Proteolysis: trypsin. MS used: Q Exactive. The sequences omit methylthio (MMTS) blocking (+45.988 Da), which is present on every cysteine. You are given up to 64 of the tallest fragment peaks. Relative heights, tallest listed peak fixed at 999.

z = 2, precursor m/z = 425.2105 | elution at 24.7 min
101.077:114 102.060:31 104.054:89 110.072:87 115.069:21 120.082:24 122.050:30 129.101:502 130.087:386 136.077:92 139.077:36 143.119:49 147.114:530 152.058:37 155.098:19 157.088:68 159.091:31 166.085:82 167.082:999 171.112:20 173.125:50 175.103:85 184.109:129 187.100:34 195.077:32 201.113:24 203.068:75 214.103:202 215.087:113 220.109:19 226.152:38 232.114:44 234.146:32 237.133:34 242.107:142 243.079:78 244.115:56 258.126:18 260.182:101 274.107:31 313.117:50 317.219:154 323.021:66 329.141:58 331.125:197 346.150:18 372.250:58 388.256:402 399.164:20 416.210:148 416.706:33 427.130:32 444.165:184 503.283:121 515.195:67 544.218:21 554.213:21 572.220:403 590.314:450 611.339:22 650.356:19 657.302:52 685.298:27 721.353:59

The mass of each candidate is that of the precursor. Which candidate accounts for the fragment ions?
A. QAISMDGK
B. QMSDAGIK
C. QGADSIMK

B, i.e. QMSDAGIK. b and y ions matched: 2 for A, 6 for B and 2 for C.

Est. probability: 99%
Peak identities: y1 (147.11) | y3 (317.22) | y4 (388.26) | y5 (503.28) | y6 (590.31) | y7 (721.35) | y1-17 (130.09) | b2-17 (243.08) | b5-18 (515.20) | b7-18 (685.30) | a2 (232.11) | p-18^2 (416.21) | int GI-28 (143.12) | int GI (171.11) | int SD (203.07) | int SDAG (331.13) | M immonium (104.05)